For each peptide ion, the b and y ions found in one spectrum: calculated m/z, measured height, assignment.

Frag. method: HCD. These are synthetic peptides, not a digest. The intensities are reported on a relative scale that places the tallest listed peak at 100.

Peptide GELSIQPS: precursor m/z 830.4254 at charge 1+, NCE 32
106.050 41 y1
187.071 57 b2
203.103 72 y2
300.155 80 b3
331.161 35 y3
387.187 100 b4
444.245 9 y4
500.271 37 b5
628.330 17 b6

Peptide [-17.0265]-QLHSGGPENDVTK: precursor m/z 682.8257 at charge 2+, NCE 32
147.113 30 y1
248.160 70 y2
330.659 1 b7++
347.229 20 y3
362.182 100 b3
395.180 4 b8++
449.214 43 b4
452.201 2 b9++
462.256 10 y4
506.236 17 b5
509.715 11 b10++
563.257 36 b6
570.768 41 y11++
576.299 13 y5
609.773 7 b12++
660.310 3 b7
705.341 2 y6
789.353 15 b8
802.394 18 y7
859.416 19 y8
903.396 7 b9
916.437 42 y9
1003.469 54 y10
1018.422 41 b10
1117.491 15 b11
1218.539 4 b12

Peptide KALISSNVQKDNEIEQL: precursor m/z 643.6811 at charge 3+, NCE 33
132.102 85 y1
200.139 16 b2
260.160 45 y2
313.223 36 b3
357.711 1 b7++
389.203 5 y3
407.245 4 b8++
426.307 66 b4
471.274 3 b9++
502.287 1 y4
513.340 19 b5
592.835 11 b11++
600.372 8 b6
649.857 26 b12++
714.378 100 b13++
770.920 22 b14++
813.483 34 b8
835.441 8 b15++
899.471 9 b16++
941.541 32 b9
988.495 3 y8
1069.636 3 b10
1116.553 4 y9
1184.663 4 b11

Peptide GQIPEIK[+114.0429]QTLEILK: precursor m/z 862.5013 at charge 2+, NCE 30
147.113 8 y1
186.087 76 b2
260.197 9 y2
299.171 10 b3
373.281 4 y3
502.324 3 y4
525.267 2 b5
600.372 5 y9++
615.408 2 y5
638.351 2 b6
713.419 100 y11++
716.455 5 y6
769.961 12 y12++
844.514 9 y7
1086.652 11 y8
1199.736 7 y9
1328.778 4 y10
1425.831 41 y11

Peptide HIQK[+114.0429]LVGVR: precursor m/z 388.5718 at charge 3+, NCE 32
175.119 23 y1
215.642 1 y4++
251.150 32 b2
274.187 4 y2
311.177 3 b4++
331.209 83 y3
367.719 1 b5++
379.209 7 b3
430.277 100 y4
543.361 24 y5
621.347 6 b4
734.431 4 b5
785.499 1 y6

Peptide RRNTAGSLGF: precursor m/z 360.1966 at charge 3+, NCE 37
157.108 2 b2++
166.086 100 y1
214.130 8 b3++
223.108 22 y2
264.654 6 b4++
300.172 4 b5++
313.210 3 b2
328.683 21 b6++
336.192 4 y3
372.199 44 b7++
427.252 1 b3
428.741 5 b8++
457.252 4 b9++
656.359 11 b6
743.391 5 b7

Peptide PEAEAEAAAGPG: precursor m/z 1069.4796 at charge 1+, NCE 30
173.092 16 y2
227.103 50 b2
230.114 6 y3
298.140 78 b3
301.151 6 y4
427.182 100 b4
498.219 81 b5
627.262 76 b6
698.299 87 b7
769.336 80 b8
840.373 33 b9
897.395 19 b10

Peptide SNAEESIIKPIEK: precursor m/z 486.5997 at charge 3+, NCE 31
147.113 17 y1
202.082 39 b2
243.650 1 y4++
273.119 5 b3
276.155 10 y2
307.697 1 y5++
364.239 4 y6++
389.239 2 y3
420.781 5 y7++
464.297 19 y8++
486.292 100 y4
528.819 40 y9++
593.340 19 y10++
614.387 26 y5
628.858 45 y11++
656.343 3 b12++
685.880 4 y12++
727.471 29 y6
840.555 8 y7
927.587 13 y8
1056.630 6 y9

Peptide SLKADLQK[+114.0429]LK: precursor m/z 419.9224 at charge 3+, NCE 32
147.113 30 y1
201.123 17 b2
258.145 9 b5++
260.197 45 y2
314.687 2 b6++
329.218 5 b3
400.255 29 b4
502.335 79 y3
515.282 100 b5
529.322 18 y8++
585.864 1 y9++
628.366 23 b6
630.393 14 y4
743.477 4 y5
756.425 8 b7
858.504 4 y6
929.541 8 y7

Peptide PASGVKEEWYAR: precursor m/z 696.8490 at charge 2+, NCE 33
169.097 65 b2
175.119 51 y1
246.156 11 y2
256.129 32 b3
313.151 62 b4
409.219 17 y3
412.219 25 b5
491.243 27 y7++
540.314 3 b6
540.777 4 y8++
569.288 6 y9++
574.275 22 b10++
595.299 39 y4
612.804 57 y10++
648.323 56 y11++
669.357 9 b7
724.341 42 y5
798.399 7 b8
853.384 75 y6
981.479 100 y7
1080.547 14 y8
1137.569 26 y9
1147.542 4 b10
1218.579 4 b11
1224.601 48 y10
1295.638 27 y11

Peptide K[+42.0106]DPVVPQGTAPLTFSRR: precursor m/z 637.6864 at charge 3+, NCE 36
175.119 8 y1
286.140 15 b2
383.193 2 b3
438.756 1 y7++
482.261 3 b4
553.309 5 y10++
581.329 2 b5
617.339 5 y11++
665.865 100 y12++
666.368 38 y5
715.399 25 y13++
764.933 8 y14++
813.460 56 y15++
870.973 2 y16++
876.505 4 y7
1105.611 3 y10
1330.723 4 y12

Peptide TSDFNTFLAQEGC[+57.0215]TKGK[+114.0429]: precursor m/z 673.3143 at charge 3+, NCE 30
189.087 29 b2
261.156 21 y1
304.114 25 b3
318.177 22 y2
354.179 11 y5++
446.272 21 y3
447.211 4 y7++
451.182 4 b4
511.240 10 y8++
546.759 8 y9++
547.320 29 y4
565.225 6 b5
603.301 9 y10++
666.273 15 b6
676.835 7 y11++
707.350 27 y5
727.359 5 y12++
764.372 100 y6
813.341 18 b7
857.914 5 y14++
893.415 68 y7
926.425 10 b8
1021.473 23 y8
1092.510 44 y9
1205.594 18 y10